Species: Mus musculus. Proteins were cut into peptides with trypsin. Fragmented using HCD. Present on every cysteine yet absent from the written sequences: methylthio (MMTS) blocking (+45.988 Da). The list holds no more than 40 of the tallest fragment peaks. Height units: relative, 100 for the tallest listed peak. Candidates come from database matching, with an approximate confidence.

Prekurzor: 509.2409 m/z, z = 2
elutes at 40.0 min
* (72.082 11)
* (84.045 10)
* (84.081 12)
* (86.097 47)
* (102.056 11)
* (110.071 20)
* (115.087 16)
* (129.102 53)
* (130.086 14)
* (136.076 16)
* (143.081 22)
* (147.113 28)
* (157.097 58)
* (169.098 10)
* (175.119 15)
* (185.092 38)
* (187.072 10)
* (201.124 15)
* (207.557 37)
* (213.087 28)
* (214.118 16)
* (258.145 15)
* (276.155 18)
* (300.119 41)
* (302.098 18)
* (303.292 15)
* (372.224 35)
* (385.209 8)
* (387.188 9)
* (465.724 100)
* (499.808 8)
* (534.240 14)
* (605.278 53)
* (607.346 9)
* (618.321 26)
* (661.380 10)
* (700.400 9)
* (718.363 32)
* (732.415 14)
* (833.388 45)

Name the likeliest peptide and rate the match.
SPDLAEEEK 99%

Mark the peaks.
465.724 y8++; 157.097 a2+; 605.278 y5+; 129.102 y1-H2O+; 86.097 imm. L/I; 833.388 y7+; 300.119 b3+; 185.092 b2+; 718.363 y6+; 147.113 y1+; 213.087 int. PD; 276.155 y2+; 258.145 y2-H2O+; 534.240 y4+; 130.086 y1-NH3+; 84.081 imm. K-NH3; 102.056 imm. E; 84.045 imm. E-H2O; 387.188 y3-H2O+

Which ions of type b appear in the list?
b2 and b3.

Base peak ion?
Assignment for m/z 465.724: y8++, i.e. the last 8 residues (PDLAEEEK), charge 2+.